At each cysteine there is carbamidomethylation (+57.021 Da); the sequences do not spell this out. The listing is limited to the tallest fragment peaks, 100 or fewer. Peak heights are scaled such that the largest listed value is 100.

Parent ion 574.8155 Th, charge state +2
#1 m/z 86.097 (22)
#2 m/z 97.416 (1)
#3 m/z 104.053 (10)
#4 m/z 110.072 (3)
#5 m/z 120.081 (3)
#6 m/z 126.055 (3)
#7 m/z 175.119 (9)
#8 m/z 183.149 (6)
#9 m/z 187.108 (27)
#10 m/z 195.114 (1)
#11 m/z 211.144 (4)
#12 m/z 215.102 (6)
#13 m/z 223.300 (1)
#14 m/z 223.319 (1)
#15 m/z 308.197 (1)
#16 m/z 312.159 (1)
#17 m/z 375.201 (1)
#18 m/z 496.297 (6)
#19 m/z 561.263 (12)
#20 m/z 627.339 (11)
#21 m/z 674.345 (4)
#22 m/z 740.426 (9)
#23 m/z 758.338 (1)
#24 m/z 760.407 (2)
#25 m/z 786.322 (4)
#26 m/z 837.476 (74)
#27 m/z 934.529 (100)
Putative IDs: {"DVPPIMHALR": "99%"}
PTMs: none
Formula: C51H85N15O13S
Calculated monoisotopic mass: 1147.6172 Da
Error: -0.7 ppm
Share of listed intensity explained: 90%
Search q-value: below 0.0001
Observed mass: 1147.616 Da
Matched peaks:
y1 175.119
y4 496.297
y5 627.339
y6 740.426
y7 837.476
y8 934.529
b2 215.102
b3 312.159
a2 187.108
internal PI-CO 183.149
internal PP 195.114
internal PI 211.144
internal PPI 308.197
immonium L/I 86.097
immonium M 104.053
immonium H 110.072

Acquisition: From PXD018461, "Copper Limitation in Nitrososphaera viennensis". The sample derives from Nitrososphaera viennensis EN76. The sample: strain: EN76; material: cells; treatment: copper limitation (TETA chelator); time: 13 days; extract: TRIzol protein extract. Digestion: trypsin. Data acquired on Q Exactive Plus. Fragment peaks have been charge-reduced to 1+ wherever their charge could be determined.